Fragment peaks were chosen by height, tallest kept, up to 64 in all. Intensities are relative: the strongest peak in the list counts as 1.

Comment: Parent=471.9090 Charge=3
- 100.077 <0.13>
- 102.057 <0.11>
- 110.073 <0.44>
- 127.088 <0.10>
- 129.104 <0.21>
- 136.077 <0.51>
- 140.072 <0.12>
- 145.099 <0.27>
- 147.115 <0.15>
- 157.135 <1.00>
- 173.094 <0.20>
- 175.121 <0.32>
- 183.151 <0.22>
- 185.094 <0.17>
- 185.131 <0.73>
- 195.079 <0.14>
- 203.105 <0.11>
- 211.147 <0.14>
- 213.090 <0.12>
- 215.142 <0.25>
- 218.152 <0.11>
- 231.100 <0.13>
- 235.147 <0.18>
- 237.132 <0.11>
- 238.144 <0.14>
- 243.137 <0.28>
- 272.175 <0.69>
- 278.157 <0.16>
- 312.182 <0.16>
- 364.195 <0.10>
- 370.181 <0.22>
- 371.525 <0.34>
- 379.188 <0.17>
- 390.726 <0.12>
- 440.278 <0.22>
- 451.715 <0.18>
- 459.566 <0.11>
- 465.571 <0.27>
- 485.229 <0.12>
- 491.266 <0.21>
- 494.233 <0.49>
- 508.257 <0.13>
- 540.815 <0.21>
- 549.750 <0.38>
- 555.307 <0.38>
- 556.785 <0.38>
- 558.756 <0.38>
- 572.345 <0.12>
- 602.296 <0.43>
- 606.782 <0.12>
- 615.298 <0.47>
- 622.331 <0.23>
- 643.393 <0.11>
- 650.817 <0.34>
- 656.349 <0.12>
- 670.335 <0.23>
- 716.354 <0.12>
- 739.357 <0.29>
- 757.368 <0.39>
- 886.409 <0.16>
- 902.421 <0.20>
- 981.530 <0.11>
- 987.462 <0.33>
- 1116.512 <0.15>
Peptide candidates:
1) IAIETESN[Deamidated]DKHR 99%
Modified residues: deamidation on N8
Chemical formula: C58H96N18O23
Error: +11.0 ppm
Explained intensity: 55%
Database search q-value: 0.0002
From protein: Response regulator transcription factor (KII88_01645, A0AB35FXG9)
Protein positions: 119-130
Organism: Leuconostoc gelidum
Neutral mass: 1412.705 Da
Peak labels:
- 100.077 <0.13> [unassigned]
- 102.057 <0.11> [Imm-E]
- 110.073 <0.44> [Imm-H]
- 127.088 <0.10> [unassigned]
- 129.104 <0.21> [unassigned]
- 136.077 <0.51> [unassigned]
- 140.072 <0.12> [unassigned]
- 145.099 <0.27> [unassigned]
- 147.115 <0.15> [unassigned]
- 157.135 <1.00> [a2]
- 173.094 <0.20> [unassigned]
- 175.121 <0.32> [y1]
- 183.151 <0.22> [unassigned]
- 185.094 <0.17> [unassigned]
- 185.131 <0.73> [b2]
- 195.079 <0.14> [unassigned]
- 203.105 <0.11> [int. ET-CO]
- 211.147 <0.14> [unassigned]
- 213.090 <0.12> [int. ET-H2O]
- 215.142 <0.25> [int. IE-CO]
- 218.152 <0.11> [unassigned]
- 231.100 <0.13> [int. ET]
- 235.147 <0.18> [unassigned]
- 237.132 <0.11> [unassigned]
- 238.144 <0.14> [unassigned]
- 243.137 <0.28> [int. IE]
- 272.175 <0.69> [unassigned]
- 278.157 <0.16> [y4^2]
- 312.182 <0.16> [y2]
- 364.195 <0.10> [unassigned]
- 370.181 <0.22> [y6-H2O^2]
- 371.525 <0.34> [unassigned]
- 379.188 <0.17> [y6^2]
- 390.726 <0.12> [unassigned]
- 440.278 <0.22> [y3]
- 451.715 <0.18> [unassigned]
- 459.566 <0.11> [unassigned]
- 465.571 <0.27> [unassigned]
- 485.229 <0.12> [y8-H2O^2]
- 491.266 <0.21> [unassigned]
- 494.233 <0.49> [y8^2]
- 508.257 <0.13> [unassigned]
- 540.815 <0.21> [unassigned]
- 549.750 <0.38> [y9-H2O^2]
- 555.307 <0.38> [y4]
- 556.785 <0.38> [unassigned]
- 558.756 <0.38> [y9^2]
- 572.345 <0.12> [unassigned]
- 602.296 <0.43> [unassigned]
- 606.782 <0.12> [y10-NH3^2]
- 615.298 <0.47> [y10^2]
- 622.331 <0.23> [unassigned]
- 643.393 <0.11> [unassigned]
- 650.817 <0.34> [y11^2]
- 656.349 <0.12> [unassigned]
- 670.335 <0.23> [y5]
- 716.354 <0.12> [unassigned]
- 739.357 <0.29> [y6-H2O]
- 757.368 <0.39> [y6]
- 886.409 <0.16> [y7]
- 902.421 <0.20> [unassigned]
- 981.530 <0.11> [unassigned]
- 987.462 <0.33> [y8]
- 1116.512 <0.15> [y9]

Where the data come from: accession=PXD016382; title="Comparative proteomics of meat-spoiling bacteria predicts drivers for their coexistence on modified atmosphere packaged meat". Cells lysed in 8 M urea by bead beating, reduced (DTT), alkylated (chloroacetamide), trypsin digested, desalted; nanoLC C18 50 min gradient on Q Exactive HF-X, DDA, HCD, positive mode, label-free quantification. Conditions of this sample: material: bacterial cells; medium: meat simulation medium; time: exponential growth phase. The enzyme used for digestion was trypsin. Setup: Q Exactive HF-X, HCD.